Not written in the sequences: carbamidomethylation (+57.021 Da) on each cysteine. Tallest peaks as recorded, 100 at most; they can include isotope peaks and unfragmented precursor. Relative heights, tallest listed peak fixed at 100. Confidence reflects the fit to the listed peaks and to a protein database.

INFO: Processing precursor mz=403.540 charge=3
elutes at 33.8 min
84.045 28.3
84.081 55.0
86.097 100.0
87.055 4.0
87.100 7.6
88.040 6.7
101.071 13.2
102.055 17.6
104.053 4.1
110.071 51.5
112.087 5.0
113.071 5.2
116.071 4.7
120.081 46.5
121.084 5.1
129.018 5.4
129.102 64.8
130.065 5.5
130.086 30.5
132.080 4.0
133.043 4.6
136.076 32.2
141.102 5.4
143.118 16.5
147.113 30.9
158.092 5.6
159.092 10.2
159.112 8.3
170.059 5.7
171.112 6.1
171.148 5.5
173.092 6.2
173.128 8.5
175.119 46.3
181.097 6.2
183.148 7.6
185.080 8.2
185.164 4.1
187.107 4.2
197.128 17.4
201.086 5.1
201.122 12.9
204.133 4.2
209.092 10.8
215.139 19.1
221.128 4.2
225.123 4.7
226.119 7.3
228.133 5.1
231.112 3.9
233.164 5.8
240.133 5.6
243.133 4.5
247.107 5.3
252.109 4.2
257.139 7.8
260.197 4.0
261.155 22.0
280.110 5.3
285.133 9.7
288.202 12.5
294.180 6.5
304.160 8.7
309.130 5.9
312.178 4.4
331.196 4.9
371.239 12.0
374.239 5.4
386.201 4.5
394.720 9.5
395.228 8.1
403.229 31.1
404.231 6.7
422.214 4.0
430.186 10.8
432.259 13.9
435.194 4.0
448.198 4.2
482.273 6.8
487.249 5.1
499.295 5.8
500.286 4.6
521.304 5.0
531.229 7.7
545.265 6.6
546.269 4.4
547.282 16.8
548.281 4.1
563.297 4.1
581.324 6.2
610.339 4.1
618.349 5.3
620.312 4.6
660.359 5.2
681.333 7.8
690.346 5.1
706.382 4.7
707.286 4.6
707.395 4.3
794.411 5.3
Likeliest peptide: HFYTLDKER (99%)
Molecular formula: C55H81N15O16 | Monoisotopic mass: 1207.5986 Da | Share of listed intensity explained: 43% | Backbone bonds with an ion: 7 of 8 | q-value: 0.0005 | Measured neutral mass: 1207.598 Da
Peak annotations: 84.045 (imm(E-H2O)), 84.081 (imm(K-NH3)), 86.097 (imm(L/I)), 87.100 (imm(L/I) isotope), 88.040 (imm(D)), 102.055 (imm(E)), 110.071 (imm(H)), 112.087 (imm(R-NH3)), 120.081 (imm(F)), 121.084 (imm(F) isotope), 136.076 (imm(Y)), 158.092 (y1-NH3), 175.119 (y1), 257.139 (a2), 285.133 (b2), 304.160 (y2), 430.186 (b3-H2O), 432.259 (y3), 448.198 (b3), 531.229 (b4-H2O), 547.282 (y4), 548.281 (y4 isotope), 660.359 (y5)

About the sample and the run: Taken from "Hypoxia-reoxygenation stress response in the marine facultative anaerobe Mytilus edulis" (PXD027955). Sample species: Mytilus edulis. Sample details: material: digestive gland mitochondria; extract: phosphoprotein enrichment; treatment: hypoxia-reoxygenation (10 min anoxia, 15 min reoxygenation). Digested with trypsin. Data were collected on Q Exactive.